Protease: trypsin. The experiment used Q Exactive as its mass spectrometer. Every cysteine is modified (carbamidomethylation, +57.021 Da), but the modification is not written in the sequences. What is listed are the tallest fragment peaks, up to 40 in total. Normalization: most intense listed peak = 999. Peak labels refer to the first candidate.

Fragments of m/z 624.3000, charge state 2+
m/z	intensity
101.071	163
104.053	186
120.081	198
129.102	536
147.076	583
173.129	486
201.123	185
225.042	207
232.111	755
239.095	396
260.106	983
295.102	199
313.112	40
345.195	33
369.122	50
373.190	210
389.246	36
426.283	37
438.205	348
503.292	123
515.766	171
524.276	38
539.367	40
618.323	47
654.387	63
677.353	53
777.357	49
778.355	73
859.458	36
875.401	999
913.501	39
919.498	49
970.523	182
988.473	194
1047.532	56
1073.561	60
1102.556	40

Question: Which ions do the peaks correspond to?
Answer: y4 = 503.292 | y5 = 618.323 | y6 = 778.355 | y7 = 875.401 | y7²⁺ = 438.205 | b2 = 260.106 | b3 = 373.190 | a2 = 232.111 | a3 = 345.195

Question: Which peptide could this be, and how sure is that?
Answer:
1. CVIPCDTNIR: 0.99